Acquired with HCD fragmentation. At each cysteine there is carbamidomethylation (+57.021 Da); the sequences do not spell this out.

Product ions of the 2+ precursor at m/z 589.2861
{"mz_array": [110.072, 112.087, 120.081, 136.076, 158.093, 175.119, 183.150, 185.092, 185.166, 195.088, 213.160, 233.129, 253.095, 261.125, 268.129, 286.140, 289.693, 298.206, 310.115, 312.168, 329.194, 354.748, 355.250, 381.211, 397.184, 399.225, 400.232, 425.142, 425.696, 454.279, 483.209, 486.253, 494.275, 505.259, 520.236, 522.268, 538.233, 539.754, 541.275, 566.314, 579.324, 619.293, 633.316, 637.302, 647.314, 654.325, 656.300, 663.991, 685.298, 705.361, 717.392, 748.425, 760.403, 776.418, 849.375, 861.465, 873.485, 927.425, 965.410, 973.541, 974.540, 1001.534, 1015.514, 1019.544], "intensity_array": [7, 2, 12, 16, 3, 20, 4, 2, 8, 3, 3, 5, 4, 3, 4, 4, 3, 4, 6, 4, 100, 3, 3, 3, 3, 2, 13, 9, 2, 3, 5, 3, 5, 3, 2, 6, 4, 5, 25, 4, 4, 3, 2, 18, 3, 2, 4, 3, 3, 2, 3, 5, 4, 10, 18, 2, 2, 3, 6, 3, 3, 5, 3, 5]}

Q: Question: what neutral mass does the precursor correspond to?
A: With 1.00728 as the proton mass, (m/z − 1.00728) × 2 = 1176.558 Da.

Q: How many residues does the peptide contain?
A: The peptide is 11 residues long.

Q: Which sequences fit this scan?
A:
1. VLDGHDPDPGR, confident

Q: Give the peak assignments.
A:
y(1) +R	175.119
y(3) +PG	329.194
y(5) +PD	541.275
y(6) +D	656.300
y(7)^2+ +H	397.184
y(8)^2+ +G	425.696
y(9) +D	965.410
y(9)^2+	483.209
y(10)^2+ +L	539.754
b(2) +VL	213.160
b(5) +DGH	522.268
b(6) +D	637.302
b(8) +PD	849.375
y(1)-NH3	158.093
y(3)-NH3	312.168
a(2)	185.166
a(5)	494.275
int. GH	195.088
int. HD	253.095
int. LDG	286.140
int. DGH	310.115
int. DGHD	425.142
imm H	110.072
imm R-NH3	112.087

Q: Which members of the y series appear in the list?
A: y1, y3, y5, y6, y7, y8, y9 and y10.

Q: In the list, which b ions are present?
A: b2, b5, b6 and b8.

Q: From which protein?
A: Acyl-coenzyme A thioesterase 1 (ACOT1, Q86TX2), residues 108 to 118 (other genes whose proteins hold it: 1).

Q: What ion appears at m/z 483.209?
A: At m/z 483.209: y(9)^2+, corresponding to the last 9 residues (DGHDPDPGR), charge 2+.